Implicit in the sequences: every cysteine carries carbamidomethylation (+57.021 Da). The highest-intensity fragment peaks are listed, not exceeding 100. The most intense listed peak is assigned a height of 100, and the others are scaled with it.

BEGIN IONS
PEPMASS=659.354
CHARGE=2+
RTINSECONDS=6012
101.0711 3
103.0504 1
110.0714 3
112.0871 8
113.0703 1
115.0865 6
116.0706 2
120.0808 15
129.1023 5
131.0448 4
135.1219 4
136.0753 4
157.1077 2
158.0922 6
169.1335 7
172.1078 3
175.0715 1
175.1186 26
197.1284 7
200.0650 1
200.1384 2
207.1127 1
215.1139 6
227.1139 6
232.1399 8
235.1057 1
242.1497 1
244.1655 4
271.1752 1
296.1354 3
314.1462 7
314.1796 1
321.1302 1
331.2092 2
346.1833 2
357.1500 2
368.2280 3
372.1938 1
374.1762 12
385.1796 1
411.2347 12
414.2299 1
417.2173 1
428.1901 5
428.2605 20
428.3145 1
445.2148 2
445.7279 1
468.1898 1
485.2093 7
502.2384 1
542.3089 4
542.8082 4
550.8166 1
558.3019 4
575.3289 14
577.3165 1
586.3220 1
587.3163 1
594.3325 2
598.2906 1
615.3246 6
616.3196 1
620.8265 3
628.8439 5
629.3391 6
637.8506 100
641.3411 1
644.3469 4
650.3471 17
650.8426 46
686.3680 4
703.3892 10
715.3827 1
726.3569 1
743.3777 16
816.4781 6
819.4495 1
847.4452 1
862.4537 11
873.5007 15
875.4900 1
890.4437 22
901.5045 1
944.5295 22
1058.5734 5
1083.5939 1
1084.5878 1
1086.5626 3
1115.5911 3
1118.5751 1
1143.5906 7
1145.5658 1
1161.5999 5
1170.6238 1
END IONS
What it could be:
1. [+43.0058]-SSRAGLQFPVGR | 99%
Modified residues: carbamylation on the N-terminus
Theoretical neutral mass: 1316.6949 Da
Intensity explained: 66%
Cleavages seen: 11 of 11
Neutral mass: 1316.693 Da
Residues the ladder does not order: none
Labelled peaks: [(175.1186, "y1"), (232.1399, "y2"), (331.2092, "y3"), (428.2605, "y4"), (575.3289, "y5"), (703.3892, "y6"), (816.4781, "y7"), (873.5007, "y8"), (944.5295, "y9"), (550.8166, "y10²⁺"), (594.3325, "y11²⁺"), (131.0448, "b1"), (374.1762, "b3"), (445.2148, "b4"), (502.2384, "b5"), (615.3246, "b6"), (743.3777, "b7"), (372.1938, "b7²⁺"), (890.4437, "b8"), (445.7279, "b8²⁺"), (1086.5626, "b10"), (1143.5906, "b11"), (157.1077, "y1-H2O"), (158.0922, "y1-NH3"), (215.1139, "y2-NH3"), (314.1796, "y3-NH3"), (411.2347, "y4-NH3"), (558.3019, "y5-NH3"), (686.3680, "y6-NH3"), (1083.5939, "y10-NH3"), (542.3089, "y10-NH3²⁺"), (1170.6238, "y11-NH3"), (200.0650, "b2-H2O"), (357.1500, "b3-NH3"), (428.1901, "b4-NH3"), (485.2093, "b5-NH3"), (598.2906, "b6-NH3"), (726.3569, "b7-NH3"), (103.0504, "a1"), (346.1833, "a3"), (417.2173, "a4"), (715.3827, "a7"), (862.4537, "a8"), (1058.5734, "a10"), (1115.5911, "a11"), (650.3471, "precursor-H2O²⁺"), (650.8426, "precursor-NH3²⁺"), (169.1335, "internal PV-CO"), (197.1284, "internal PV"), (242.1497, "internal LQ"), (101.0711, "Imm-Q"), (112.0871, "Imm-R-NH3"), (120.0808, "Imm-F"), (542.8082, "y10-NH3²⁺ isotope"), (1084.5878, "y10-NH3 isotope")]

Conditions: Sample source (organism): Homo sapiens. Proteins were subjected to digestion with trypsin. Precursor fragmentation: HCD.